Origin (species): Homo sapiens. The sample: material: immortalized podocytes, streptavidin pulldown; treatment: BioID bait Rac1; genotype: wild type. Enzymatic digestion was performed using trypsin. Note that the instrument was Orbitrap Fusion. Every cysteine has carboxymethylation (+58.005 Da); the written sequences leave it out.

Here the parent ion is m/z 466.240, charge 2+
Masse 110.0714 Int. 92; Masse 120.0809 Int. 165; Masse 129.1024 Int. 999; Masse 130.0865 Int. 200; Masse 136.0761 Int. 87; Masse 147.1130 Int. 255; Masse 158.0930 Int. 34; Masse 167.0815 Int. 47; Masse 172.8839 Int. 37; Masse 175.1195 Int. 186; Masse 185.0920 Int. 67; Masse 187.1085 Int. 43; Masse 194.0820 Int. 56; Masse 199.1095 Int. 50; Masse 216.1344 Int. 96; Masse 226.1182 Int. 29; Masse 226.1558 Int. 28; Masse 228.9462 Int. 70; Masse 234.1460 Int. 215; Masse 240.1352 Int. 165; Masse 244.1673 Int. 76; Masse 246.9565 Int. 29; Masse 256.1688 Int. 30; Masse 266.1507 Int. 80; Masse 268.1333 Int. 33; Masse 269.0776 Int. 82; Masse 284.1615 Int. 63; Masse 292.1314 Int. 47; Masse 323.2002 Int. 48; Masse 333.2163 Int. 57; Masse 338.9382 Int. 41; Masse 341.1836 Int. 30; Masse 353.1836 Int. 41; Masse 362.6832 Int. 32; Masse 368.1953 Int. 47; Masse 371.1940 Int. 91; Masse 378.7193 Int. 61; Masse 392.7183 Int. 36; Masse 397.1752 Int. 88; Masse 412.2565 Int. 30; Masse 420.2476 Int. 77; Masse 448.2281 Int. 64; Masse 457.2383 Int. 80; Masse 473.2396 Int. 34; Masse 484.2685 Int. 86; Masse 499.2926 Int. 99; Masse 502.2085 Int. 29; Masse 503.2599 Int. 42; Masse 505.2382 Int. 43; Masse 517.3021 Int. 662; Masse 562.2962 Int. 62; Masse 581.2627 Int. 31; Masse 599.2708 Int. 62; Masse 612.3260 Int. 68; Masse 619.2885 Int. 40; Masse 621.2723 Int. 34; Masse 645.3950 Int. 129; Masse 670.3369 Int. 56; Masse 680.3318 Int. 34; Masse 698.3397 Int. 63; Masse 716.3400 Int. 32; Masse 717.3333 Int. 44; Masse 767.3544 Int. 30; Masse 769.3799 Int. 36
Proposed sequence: [+27.9949]-EEKPSVSK
Probability correct: 85%
Other contenders: -
Formula: C39H66N10O16
Cleavages seen: 6 of 7
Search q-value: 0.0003
Observed mass: 930.465 Da
Residues whose order the peaks leave open: E1-E2
Interpreted peaks: 147.11 y1 +K, 234.15 y2 +S, 333.22 y3 +V, 420.25 y4 +S, 517.30 y5 +P, 645.40 y6 +K, 323.20 y6 2+, 599.27 b5, 698.34 b6 +V, 129.10 y1-H2O, 130.09 y1-NH3, 216.13 y2-H2O, 499.29 y5-H2O, 378.72 y7-H2O 2+, 269.08 b2-H2O, 397.18 b3-H2O, 581.26 b5-H2O, 680.33 b6-H2O, 767.35 b7-H2O, 457.24 precursor-H2O 2+, 167.08 internal PS-H2O, 185.09 internal PS, 187.11 internal SV, 226.16 internal KP, 266.15 internal PSV-H2O, 284.16 internal PSV, 371.19 internal PSVS, 412.26 internal KPSV